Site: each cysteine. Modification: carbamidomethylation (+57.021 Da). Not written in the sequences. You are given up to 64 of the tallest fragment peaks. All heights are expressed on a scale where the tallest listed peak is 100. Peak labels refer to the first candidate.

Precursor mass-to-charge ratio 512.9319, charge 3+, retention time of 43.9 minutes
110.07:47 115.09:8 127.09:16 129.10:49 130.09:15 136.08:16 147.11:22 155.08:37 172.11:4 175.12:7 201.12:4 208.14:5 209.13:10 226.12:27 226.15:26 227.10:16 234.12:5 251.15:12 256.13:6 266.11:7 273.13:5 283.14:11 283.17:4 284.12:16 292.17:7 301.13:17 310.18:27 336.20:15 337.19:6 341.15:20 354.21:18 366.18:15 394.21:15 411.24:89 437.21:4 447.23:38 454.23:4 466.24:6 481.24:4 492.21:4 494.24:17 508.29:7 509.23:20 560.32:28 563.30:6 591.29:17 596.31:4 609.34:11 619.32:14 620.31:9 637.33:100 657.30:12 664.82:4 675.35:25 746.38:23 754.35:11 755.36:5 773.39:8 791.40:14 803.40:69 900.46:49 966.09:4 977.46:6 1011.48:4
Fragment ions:
  147.11 y1
  310.18 y2
  447.23 y3
  560.32 y4
  675.35 y5
  746.38 y6
  803.40 y7
  900.46 y8
  226.15 b2
  354.21 b3
  411.24 b4
  508.29 b5
  637.33 b6
  791.40 b8
  977.46 b10
  129.10 y1-H2O
  130.09 y1-NH3
  292.17 y2-H2O
  1011.48 y9-H2O
  208.14 b2-H2O
  209.13 b2-NH3
  336.20 b3-H2O
  337.19 b3-NH3
  394.21 b4-NH3
  619.32 b6-H2O
  773.39 b8-H2O
  609.34 a6
  127.09 internal GP-CO
  155.08 internal GP
  226.12 internal PQ
  227.10 internal PE
  251.15 internal IH
  266.11 internal GPE-H2O
  273.13 internal HY-CO
  283.14 internal PQG
  284.12 internal GPE
  301.13 internal HY
  341.15 internal PGAD
  366.18 internal DIH
  437.21 internal ADIH
  454.23 internal PGADI
  591.29 internal PGADIH
  110.07 imm H
  136.08 imm Y
Possible sequences:
1) KPQGPEPGADIHYK - 0.99
Modifications: none | Calculated monoisotopic mass: 1535.7732 Da | Precursor error: +0.4 ppm | Cleavages seen: 12 of 13 | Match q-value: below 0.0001 | Source protein: Chaperone protein DNAJ, putative (LtaPh_0409100, A0A640K813) | Residues: 229-242 | Protein's organism: Leishmania tarentolae | Observed mass: 1535.774 Da | Stretches of unproven order: K1-P2

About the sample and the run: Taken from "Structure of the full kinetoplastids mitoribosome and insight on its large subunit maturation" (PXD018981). Species listed for the study: Leishmania tarentolae and Trypanosoma cruzi cruzi. Digest: trypsin. MS instrument: Q Exactive | fragmentation: HCD.